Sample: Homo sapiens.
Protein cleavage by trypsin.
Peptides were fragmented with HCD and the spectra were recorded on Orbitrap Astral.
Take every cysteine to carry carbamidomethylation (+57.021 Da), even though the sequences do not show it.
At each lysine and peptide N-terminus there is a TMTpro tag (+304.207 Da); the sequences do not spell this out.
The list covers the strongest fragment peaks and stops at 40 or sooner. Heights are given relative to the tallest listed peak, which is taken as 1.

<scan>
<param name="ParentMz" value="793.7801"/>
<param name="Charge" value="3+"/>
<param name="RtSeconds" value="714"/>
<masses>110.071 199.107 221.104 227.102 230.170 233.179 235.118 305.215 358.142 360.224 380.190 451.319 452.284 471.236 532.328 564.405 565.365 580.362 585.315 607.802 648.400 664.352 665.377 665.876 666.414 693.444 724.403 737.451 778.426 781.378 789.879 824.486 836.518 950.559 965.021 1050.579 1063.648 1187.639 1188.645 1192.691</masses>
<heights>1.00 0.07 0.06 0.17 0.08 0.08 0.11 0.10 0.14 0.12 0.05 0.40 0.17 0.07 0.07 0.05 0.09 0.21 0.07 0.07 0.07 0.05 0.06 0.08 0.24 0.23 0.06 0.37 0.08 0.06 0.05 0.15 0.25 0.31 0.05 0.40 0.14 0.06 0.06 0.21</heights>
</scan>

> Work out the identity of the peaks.
451.319 is y_1, 580.362 is y_2, 693.444 is y_3, 824.486 is y_4, 1050.579 is y_6, 1187.639 is y_7, 452.284 is b_1, 565.365 is b_2, 666.414 is b_3, 737.451 is b_4, 836.518 is b_5, 950.559 is b_6, 1063.648 is b_7, 1192.691 is b_8, 665.377 is b_9^2+, 778.426 is b_11^2+, 585.315 is y_7-H2O^2+, 648.400 is b_3-H2O, 199.107 is PE-CO internal, 227.102 is PE internal, 235.118 is HP internal, 358.142 is PEM internal, 380.190 is LEH internal, 110.071 is imm H, 305.215 is cleaved tag, 665.876 is b_9^2+ isotope, 1188.645 is y_7 isotope

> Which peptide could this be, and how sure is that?
FLTAVNLEHPEMLEK
Chance of being right: 0.99
Alternatives: n/a

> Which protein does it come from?
Glutathione S-transferase kappa 1 (GSTK1, Q9Y2Q3), residues 102 to 116.

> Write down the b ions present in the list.
b1, b2, b3, b4, b5, b6, b7, b8, b9 and b11.

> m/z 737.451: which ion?
The signal at m/z 737.451 is annotated b_4: the first 4 residues (FLTA), charge 1+.